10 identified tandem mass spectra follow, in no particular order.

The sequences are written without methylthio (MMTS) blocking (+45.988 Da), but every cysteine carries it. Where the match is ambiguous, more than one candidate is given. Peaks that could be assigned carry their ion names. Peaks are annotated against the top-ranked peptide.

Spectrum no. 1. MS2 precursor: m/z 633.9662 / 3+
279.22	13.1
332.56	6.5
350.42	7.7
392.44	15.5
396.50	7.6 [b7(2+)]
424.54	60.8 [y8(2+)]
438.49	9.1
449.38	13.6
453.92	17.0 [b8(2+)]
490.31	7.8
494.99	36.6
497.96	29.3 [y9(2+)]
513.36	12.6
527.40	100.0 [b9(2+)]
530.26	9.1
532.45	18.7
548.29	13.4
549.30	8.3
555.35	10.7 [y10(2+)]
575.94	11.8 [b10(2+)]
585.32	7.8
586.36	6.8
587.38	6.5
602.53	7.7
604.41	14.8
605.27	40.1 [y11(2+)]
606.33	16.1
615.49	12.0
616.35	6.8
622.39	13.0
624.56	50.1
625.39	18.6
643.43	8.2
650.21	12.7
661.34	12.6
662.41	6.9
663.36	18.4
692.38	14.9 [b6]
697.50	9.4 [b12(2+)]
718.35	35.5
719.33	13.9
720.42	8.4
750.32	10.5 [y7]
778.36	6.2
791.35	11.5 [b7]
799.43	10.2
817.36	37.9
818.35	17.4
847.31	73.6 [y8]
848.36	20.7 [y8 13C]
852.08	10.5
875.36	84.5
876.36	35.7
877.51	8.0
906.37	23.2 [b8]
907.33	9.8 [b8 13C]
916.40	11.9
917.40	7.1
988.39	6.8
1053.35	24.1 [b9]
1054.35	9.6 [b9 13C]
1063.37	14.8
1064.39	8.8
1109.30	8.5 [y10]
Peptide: RPGYAFVDFPDQSSADK (probable, 90%)

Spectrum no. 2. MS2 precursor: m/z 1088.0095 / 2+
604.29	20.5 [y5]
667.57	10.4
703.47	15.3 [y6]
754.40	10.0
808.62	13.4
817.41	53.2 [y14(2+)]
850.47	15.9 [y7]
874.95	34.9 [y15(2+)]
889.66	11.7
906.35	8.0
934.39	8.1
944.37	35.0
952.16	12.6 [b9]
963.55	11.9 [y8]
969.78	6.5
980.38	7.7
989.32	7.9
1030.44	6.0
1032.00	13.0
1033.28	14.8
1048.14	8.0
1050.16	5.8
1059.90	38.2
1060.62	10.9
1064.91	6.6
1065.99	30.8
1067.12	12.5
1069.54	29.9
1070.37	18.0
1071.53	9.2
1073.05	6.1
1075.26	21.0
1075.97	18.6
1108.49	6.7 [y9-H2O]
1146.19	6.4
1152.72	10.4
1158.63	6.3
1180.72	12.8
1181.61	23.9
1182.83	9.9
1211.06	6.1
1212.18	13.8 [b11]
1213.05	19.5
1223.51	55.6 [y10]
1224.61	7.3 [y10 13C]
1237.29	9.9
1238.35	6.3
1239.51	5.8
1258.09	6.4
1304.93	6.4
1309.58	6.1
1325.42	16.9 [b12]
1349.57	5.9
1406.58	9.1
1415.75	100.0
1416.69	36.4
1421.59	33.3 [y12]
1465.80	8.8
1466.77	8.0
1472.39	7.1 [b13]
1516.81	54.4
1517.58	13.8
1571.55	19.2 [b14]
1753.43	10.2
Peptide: (pyro)-QEGEDPDPTPYLFVSLEQK (secure, 99%)

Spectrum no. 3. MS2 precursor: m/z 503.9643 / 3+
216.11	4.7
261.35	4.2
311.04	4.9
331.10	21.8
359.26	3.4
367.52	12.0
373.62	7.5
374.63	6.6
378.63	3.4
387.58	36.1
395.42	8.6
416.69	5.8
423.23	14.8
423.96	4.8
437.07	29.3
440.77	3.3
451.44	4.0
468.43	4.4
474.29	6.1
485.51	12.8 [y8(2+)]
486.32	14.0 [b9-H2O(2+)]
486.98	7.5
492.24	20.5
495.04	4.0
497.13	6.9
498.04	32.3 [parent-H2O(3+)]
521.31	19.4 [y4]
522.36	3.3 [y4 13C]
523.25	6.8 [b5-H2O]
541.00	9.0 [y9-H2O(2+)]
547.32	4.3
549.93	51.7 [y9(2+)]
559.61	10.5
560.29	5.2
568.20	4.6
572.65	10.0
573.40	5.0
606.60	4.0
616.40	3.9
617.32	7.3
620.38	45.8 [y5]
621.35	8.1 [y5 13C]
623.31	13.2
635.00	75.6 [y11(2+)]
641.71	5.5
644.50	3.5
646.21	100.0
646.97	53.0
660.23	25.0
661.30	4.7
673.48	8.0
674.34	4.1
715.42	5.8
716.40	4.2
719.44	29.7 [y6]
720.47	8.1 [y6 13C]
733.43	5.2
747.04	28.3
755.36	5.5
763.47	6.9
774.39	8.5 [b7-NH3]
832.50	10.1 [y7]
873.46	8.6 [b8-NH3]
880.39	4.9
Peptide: QIGIEHLVVFINK (secure, 99%)

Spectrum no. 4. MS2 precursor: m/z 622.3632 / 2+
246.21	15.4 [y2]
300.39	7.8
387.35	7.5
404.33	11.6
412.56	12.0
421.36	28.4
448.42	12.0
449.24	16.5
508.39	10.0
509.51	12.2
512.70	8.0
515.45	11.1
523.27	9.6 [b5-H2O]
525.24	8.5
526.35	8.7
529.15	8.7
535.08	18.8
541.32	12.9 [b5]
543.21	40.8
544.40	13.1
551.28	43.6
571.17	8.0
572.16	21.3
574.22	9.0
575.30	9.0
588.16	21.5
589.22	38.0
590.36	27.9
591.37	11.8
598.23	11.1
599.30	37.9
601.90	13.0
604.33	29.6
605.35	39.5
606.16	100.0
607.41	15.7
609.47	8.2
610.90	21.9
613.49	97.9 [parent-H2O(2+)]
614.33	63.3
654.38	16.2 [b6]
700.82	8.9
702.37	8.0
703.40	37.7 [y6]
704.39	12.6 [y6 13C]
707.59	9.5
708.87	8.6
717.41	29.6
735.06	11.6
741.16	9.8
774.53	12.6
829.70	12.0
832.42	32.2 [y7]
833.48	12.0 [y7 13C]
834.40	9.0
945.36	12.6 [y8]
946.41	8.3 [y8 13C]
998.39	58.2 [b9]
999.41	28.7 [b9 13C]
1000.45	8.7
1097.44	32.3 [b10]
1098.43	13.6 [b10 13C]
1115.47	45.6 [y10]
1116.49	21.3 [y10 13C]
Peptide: KGLLEISQEVK (secure, 99%)

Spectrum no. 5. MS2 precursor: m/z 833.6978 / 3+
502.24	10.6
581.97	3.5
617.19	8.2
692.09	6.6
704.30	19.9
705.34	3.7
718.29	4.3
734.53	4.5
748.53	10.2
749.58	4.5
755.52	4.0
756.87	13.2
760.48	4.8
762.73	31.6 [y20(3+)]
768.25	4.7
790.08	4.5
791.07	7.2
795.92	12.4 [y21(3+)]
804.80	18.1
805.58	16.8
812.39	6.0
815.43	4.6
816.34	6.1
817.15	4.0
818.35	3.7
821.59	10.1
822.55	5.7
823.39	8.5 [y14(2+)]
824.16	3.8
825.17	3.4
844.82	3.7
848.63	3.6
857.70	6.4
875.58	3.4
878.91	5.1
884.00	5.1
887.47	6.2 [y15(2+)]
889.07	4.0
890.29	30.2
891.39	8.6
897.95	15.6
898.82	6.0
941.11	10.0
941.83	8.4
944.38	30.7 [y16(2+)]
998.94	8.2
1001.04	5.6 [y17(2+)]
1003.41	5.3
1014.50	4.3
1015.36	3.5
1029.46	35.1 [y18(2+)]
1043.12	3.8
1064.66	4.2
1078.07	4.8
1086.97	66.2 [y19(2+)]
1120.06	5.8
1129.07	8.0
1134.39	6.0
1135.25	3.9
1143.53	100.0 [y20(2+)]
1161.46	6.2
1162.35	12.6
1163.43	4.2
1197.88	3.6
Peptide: NVLDGLNQFDGTNSCFFHDGPR (probable, 90%)

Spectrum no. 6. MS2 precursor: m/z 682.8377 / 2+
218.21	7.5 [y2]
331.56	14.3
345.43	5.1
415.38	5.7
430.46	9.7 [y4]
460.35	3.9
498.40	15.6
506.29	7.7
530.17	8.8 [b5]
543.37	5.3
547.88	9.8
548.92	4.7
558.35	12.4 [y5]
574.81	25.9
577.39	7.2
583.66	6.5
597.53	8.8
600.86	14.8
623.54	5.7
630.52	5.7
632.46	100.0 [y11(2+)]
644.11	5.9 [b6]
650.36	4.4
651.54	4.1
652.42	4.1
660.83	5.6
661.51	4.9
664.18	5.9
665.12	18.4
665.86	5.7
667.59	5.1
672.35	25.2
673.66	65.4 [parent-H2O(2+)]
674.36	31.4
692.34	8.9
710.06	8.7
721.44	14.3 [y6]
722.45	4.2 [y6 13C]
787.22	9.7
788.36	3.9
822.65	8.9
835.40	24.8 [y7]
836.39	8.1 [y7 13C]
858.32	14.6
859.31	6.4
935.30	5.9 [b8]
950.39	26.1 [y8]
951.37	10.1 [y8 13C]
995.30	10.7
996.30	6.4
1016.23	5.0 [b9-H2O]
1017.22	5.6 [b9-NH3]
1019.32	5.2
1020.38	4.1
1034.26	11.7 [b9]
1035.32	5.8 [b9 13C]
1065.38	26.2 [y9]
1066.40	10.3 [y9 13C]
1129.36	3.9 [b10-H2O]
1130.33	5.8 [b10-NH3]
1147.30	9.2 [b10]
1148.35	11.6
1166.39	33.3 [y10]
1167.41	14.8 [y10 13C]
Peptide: TPTDDNYQVIAK (secure, 99%)

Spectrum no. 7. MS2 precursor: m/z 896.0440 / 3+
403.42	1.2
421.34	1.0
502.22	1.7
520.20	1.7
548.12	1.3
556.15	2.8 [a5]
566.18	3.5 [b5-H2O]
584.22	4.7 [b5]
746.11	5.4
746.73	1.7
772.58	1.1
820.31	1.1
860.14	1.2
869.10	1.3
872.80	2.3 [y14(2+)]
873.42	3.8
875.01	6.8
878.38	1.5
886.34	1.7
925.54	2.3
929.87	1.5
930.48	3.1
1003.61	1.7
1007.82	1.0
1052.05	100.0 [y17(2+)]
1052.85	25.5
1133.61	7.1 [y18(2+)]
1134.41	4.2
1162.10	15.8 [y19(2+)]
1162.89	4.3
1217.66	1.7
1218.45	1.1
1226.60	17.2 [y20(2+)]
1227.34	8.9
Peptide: SM(ox)EGYPFNPCLTEAQYKEMEEK (probable, 90%)

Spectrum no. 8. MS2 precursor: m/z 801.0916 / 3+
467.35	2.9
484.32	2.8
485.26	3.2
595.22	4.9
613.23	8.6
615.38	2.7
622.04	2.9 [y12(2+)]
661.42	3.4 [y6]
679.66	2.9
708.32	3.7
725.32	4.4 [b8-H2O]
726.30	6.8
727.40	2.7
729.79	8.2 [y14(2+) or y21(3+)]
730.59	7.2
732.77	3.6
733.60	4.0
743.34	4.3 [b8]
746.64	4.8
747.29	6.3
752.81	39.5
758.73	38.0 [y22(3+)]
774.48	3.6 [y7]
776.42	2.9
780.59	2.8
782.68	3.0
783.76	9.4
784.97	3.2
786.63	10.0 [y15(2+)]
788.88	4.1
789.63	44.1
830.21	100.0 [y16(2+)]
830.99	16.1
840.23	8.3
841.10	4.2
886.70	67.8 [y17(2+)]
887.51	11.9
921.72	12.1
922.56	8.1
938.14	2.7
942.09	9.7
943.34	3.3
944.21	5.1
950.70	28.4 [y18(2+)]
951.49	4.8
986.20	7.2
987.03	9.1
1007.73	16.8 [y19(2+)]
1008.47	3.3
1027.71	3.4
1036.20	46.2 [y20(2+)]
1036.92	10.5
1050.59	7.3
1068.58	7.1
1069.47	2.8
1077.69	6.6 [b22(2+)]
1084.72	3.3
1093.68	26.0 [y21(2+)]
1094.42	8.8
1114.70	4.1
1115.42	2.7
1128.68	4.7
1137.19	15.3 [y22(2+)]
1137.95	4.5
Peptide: GASDGNQISLTDAVANILGIKDTK (secure, 99%)

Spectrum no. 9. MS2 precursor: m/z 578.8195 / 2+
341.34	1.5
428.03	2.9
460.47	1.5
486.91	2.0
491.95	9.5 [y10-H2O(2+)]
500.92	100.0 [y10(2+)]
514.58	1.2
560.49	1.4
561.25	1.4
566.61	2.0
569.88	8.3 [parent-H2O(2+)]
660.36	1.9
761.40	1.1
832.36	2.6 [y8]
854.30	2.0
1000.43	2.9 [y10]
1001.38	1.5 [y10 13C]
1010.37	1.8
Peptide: GVPAGDAEKGKK (probable, 90%)

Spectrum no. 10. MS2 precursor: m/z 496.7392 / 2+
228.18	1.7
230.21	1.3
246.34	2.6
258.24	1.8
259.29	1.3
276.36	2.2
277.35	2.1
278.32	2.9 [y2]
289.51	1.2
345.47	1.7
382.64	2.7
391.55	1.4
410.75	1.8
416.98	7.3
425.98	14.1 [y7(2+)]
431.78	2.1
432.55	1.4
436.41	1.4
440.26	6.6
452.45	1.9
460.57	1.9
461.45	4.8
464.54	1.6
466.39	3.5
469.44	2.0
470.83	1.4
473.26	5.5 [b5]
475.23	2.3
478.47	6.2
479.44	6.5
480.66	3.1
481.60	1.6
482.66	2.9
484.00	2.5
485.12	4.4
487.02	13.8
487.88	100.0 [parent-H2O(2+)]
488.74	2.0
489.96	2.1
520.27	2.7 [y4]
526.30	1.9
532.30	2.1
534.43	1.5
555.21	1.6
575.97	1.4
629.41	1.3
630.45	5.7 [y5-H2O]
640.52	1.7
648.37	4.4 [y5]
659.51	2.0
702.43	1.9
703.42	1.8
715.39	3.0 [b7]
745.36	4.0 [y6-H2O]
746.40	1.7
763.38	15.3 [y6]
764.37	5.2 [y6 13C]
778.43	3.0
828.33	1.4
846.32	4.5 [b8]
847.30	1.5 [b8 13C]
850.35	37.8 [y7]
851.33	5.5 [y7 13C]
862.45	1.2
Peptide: AASDQELMK (secure, 99%)

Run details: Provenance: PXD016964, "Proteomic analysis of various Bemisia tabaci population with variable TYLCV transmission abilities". Sample species: Bemisia tabaci. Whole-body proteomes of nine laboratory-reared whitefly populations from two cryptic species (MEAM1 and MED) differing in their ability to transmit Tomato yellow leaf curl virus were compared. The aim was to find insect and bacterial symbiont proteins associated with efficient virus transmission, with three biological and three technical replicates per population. Sample conditions: material: whole adult insects; medium: cotton seedlings. Protease for the digest: trypsin. Instrument: LTQ Orbitrap Velos. Low-resolution MS/MS; allow 0.5 m/z on fragment masses.